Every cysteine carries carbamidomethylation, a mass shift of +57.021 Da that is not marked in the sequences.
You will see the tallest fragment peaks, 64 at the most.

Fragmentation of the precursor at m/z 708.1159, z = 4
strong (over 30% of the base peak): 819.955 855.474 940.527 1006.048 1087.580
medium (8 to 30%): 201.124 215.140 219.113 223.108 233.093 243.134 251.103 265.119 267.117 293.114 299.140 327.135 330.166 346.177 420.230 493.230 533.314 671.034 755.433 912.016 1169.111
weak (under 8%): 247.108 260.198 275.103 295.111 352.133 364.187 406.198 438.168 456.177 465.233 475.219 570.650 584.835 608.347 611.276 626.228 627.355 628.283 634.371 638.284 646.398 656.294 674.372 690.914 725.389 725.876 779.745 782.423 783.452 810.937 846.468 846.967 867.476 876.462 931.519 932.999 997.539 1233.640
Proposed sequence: YSLEYYMGLAEELVRAGTHILCIK (prob. 99%)
Modified residues: only the fixed ones | Formula: C128H201N31O37S2 | Calculated mass: 2828.4241 Da | Intensity explained: 94% | Backbone bonds with an ion: 18 of 23 | Neutral mass: 2828.434 Da | Residues whose order the peaks leave open: Y1-S2, R15-T18, I23-K24
Matched peaks:
m/z 201.124: internal-SL
m/z 215.140: internal-LE-CO
m/z 223.108: a2
m/z 233.093: b2-H2O
m/z 243.134: internal-LE
m/z 251.103: b2
m/z 260.198: y2
m/z 265.119: internal-EY-CO
m/z 267.117: internal-YM-CO
m/z 275.103: internal-EY-H2O
m/z 293.114: internal-EY
m/z 295.111: internal-YM
m/z 299.140: internal-YY-CO
m/z 327.135: internal-YY
m/z 330.166: internal-SLE
m/z 346.177: b3-H2O
m/z 352.133: internal-YMG
m/z 364.187: b3
m/z 406.198: internal-LEY
m/z 420.230: y3
m/z 438.168: internal-EYY-H2O
m/z 456.177: internal-EYY
m/z 465.233: a4
m/z 475.219: b4-H2O
m/z 493.230: b4
m/z 533.314: y4
m/z 570.650: y15^3+
m/z 584.835: y10^2+
m/z 608.347: y16^3+
m/z 627.355: y17^3+
m/z 634.371: y11^2+
m/z 638.284: b5-H2O
m/z 646.398: y5
m/z 656.294: b5
m/z 671.034: y18^3+
m/z 690.914: y12^2+
m/z 725.389: y19^3+
m/z 755.433: y13^2+
m/z 779.745: y20^3+
m/z 783.452: y6
m/z 819.955: y14^2+
m/z 846.468: y15-H2O^2+
m/z 846.967: y15-NH3^2+
m/z 855.474: y15^2+
m/z 867.476: y7-NH3
m/z 912.016: y16^2+
m/z 931.519: y17-H2O^2+
m/z 940.527: y17^2+
m/z 997.539: y18-NH3^2+
m/z 1006.048: y18^2+
m/z 1087.580: y19^2+
m/z 1169.111: y20^2+
m/z 1233.640: y21^2+

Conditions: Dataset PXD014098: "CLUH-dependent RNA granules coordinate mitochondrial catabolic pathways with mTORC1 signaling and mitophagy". The sample was taken from Mus musculus. Conditions of this sample: material: primary hepatocytes; genotype: liver-specific Cluh knockout. Protein digestion was performed with trypsin. Precursors were fragmented using HCD; instrument: Q Exactive.